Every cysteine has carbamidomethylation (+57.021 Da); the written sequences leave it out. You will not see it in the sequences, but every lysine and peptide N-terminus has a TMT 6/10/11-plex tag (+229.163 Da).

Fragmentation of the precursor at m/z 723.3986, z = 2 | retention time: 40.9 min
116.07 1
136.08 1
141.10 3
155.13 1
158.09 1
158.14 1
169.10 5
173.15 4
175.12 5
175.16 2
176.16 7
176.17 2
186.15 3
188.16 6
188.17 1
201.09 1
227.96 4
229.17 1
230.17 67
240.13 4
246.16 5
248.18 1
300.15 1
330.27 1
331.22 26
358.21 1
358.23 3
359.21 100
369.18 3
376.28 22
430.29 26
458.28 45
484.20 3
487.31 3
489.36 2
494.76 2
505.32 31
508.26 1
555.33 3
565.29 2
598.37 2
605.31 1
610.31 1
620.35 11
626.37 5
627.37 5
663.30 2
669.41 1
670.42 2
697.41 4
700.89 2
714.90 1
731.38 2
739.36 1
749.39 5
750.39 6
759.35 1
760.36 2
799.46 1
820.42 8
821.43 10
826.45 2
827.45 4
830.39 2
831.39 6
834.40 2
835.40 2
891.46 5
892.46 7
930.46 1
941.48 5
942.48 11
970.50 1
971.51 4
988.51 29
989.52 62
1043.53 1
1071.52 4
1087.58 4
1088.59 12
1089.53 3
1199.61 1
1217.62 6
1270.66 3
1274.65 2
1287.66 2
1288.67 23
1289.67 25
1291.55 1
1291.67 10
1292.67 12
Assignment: EVPAAEDEK, 99%
PTMs: only the fixed ones | Chemical formula: C57[13C]8H106N12[15N]2O22 | Theoretical neutral mass: 1444.7815 Da | Error: +0.8 ppm | Share of listed intensity explained: 59% | Protein's organism: Drosophila melanogaster | Observed mass: 1444.783 Da
Assignments:
| m/z | ion |
|---|---|
| 376.28 | y1 |
| 505.32 | y2 |
| 620.35 | y3 |
| 749.39 | y4 |
| 820.42 | y5 |
| 891.46 | y6 |
| 988.51 | y7 |
| 494.76 | y7^2+ |
| 1087.58 | y8 |
| 359.21 | b1 |
| 458.28 | b2 |
| 555.33 | b3 |
| 626.37 | b4 |
| 697.41 | b5 |
| 826.45 | b6 |
| 941.48 | b7 |
| 487.31 | y2-H2O |
| 731.38 | y4-H2O |
| 970.50 | y7-H2O |
| 331.22 | a1 |
| 430.29 | a2 |
| 598.37 | a4 |
| 669.41 | a5 |
| 141.10 | internal PA-CO |
| 169.10 | internal PA |
| 201.09 | internal AE |
| 240.13 | internal PAA |
| 369.18 | internal PAAE |
| 484.20 | internal PAAED |
| 230.17 | cleaved tag |

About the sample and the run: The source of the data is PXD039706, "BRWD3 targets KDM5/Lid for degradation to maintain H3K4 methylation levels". Origin (species): Drosophila melanogaster. The sample: material: embryos; time: 18-24 h after egg laying; extract: anti-HA immunoprecipitation; mixed conditions: BRWD3-HA IP and Oregon-R control IP, 3 replicates each. The digesting enzyme was trypsin. The measurements used Orbitrap Fusion as the mass spectrometer and HCD for fragmentation.